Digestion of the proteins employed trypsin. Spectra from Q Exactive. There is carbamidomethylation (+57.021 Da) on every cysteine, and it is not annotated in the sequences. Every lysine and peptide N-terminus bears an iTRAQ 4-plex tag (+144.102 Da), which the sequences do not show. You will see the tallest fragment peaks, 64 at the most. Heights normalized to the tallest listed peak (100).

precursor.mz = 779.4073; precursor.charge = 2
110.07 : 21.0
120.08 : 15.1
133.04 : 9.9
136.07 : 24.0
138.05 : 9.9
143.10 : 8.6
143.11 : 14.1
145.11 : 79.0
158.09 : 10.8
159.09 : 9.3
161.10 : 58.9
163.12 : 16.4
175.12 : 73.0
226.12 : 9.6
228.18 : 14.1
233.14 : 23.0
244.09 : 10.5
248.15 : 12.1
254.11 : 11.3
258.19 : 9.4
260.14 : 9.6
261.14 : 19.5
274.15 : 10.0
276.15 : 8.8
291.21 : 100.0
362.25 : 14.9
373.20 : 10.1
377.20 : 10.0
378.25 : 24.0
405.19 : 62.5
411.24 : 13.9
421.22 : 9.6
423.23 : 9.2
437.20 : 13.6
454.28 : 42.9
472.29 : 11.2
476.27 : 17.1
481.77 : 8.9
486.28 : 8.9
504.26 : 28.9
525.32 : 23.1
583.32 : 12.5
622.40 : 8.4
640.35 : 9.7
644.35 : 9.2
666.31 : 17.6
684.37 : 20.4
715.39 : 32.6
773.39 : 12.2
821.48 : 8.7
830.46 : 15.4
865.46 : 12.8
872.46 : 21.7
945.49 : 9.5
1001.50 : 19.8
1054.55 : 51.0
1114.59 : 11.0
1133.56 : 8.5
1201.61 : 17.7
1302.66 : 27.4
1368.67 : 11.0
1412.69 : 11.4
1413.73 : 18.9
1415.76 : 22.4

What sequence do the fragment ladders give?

With a charge of 2+, the precursor at m/z 779.4073 amounts to 1556.800 Da as a neutral molecule.

Beginning at water plus a proton (19.018), read the y ions from the C-terminus:
y1 291.21: +272.19 = K(+144.10)
y2 454.28: +163.07 = Y
y3 583.32: +129.04 = E
y4 684.37: +101.05 = T
y? 1054.55: +370.18 = an unresolved gap
Interval from the last y ion to the full peptide (MH+): 503.26 = an unresolved gap

b ions, from the N-terminus, starting at a proton (1.007):
b1 276.15: +275.14 = M with the terminal +144.10
b2 405.19: +129.04 = E
b3 504.26: +99.07 = V

These steps get as far as MEV{370.18}TEYK, leaving the gaps open.

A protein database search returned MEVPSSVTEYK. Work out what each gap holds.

370.18 Da is PSSV, whose residues add up to 370.185.
Total: 1556.800 Da calculated, 1556.800 Da from the precursor.

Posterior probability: 99%
Identified fragments:
291.21 y1
454.28 y2
583.32 y3
684.37 y4
1054.55 y8
276.15 b1
405.19 b2
504.26 b3
248.15 a1
377.20 a2
476.27 a3
136.07 immonium Y
145.11 whole tag